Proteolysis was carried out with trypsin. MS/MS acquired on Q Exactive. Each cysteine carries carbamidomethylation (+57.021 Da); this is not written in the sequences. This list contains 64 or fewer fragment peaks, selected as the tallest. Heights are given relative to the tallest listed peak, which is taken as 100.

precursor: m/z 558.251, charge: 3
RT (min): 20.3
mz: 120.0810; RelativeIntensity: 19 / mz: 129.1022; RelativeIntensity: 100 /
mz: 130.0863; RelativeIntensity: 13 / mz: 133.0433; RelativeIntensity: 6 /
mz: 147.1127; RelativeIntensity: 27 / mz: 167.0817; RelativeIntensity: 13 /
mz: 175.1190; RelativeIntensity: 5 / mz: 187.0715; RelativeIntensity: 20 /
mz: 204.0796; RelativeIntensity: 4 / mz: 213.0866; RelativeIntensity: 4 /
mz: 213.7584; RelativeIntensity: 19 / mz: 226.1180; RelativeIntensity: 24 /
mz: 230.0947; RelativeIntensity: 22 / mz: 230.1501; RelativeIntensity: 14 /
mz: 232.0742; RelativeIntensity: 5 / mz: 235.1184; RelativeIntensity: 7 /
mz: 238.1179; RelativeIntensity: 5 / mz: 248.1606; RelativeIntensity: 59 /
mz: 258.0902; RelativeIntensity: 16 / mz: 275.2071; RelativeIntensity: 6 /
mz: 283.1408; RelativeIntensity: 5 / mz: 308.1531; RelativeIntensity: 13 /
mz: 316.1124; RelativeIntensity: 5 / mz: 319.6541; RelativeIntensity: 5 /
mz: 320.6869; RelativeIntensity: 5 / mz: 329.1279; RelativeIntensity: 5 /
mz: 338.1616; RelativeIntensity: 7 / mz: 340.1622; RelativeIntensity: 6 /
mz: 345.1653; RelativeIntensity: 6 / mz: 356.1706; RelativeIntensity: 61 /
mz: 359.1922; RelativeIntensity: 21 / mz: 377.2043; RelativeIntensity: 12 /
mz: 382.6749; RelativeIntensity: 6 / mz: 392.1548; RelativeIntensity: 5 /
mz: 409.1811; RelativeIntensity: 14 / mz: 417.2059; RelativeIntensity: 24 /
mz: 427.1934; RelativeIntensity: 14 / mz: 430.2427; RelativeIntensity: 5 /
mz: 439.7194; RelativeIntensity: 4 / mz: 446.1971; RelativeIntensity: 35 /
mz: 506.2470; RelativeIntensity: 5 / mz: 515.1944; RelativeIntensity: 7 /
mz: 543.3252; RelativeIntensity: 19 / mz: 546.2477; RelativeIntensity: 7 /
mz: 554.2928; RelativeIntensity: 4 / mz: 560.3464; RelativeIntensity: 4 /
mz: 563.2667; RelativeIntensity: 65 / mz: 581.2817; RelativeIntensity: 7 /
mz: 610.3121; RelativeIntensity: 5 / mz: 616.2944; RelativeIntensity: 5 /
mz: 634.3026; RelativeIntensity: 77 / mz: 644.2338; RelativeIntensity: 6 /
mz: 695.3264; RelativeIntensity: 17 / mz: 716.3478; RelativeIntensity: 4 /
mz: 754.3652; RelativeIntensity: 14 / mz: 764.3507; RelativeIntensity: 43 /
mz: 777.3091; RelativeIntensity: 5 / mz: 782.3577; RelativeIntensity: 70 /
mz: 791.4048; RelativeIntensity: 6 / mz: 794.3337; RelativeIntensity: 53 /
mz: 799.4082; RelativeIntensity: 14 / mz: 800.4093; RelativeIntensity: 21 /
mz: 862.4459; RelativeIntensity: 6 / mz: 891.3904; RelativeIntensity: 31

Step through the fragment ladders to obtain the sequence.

The precursor ion at m/z 558.251 carries charge 3+, so its neutral mass is 1671.731 Da.

Here is the y series, read from the C-terminus and starting from water plus a proton (19.018):
y1 147.1127: +128.0949 = K
y2 248.1606: +101.0479 = T
y3 377.2043: +129.0437 = E
y4 506.2470: +129.0427 = E
y5 563.2667: +57.0197 = G
y6 634.3026: +71.0359 = A
y7 794.3337: +160.0311 = C(+57.02)
y8 891.3904: +97.0567 = P
Last y -> MH+ (whole peptide): 781.35 = a stretch of undetermined residues

b series, N-terminal residue first, counted from a proton (1.007):
b? 356.1706: +355.1633 = a stretch of undetermined residues
b? 581.2817: +225.1111 = possibly P + Q (order not shown)
b? 695.3264: +114.0447 = a gap consistent with N, or G + G
b? 782.3577: +87.0313 = S

These singly charged ions give only part of the sequence: {355.1633}{225.1111}{114.0447}SPCAGEETK.

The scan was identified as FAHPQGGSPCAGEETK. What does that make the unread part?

The gap of 355.1633 is FAH, calculated 355.164.
The gap of 225.1111 is PQ, calculated 225.111.
The gap of 114.0447 is GG, calculated 114.043.
Total: 1671.731 Da calculated, 1671.731 Da from the precursor.

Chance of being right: 99%
Labelled peaks: 120.0810 -> immonium F | 129.1022 -> y1-H2O | 130.0863 -> y1-NH3 | 133.0433 -> immonium C(cam) | 147.1127 -> y1 | 187.0715 -> internal GE | 204.0796 -> internal CA-CO | 226.1180 -> internal PQ | 230.0947 -> internal PC-CO | 230.1501 -> y2-H2O | 232.0742 -> internal CA | 235.1184 -> internal HP | 248.1606 -> y2 | 258.0902 -> internal PC | 283.1408 -> internal PQG | 316.1124 -> internal GEE | 319.6541 -> b6²⁺ | 329.1279 -> internal PCA | 338.1616 -> b3-H2O | 340.1622 -> internal PQGG | 356.1706 -> b3 | 359.1922 -> y3-H2O | 377.2043 -> y3 | 382.6749 -> b8-H2O²⁺ | 427.1934 -> internal PQGGS | 446.1971 -> y8²⁺ | 506.2470 -> y4 | 515.1944 -> internal PCAGE | 563.2667 -> y5 | 581.2817 -> b5 | 616.2944 -> y6-H2O | 634.3026 -> y6 | 644.2338 -> internal PCAGEE | 695.3264 -> b7 | 754.3652 -> a8 | 764.3507 -> b8-H2O | 777.3091 -> y7-NH3 | 782.3577 -> b8 | 794.3337 -> y7 | 891.3904 -> y8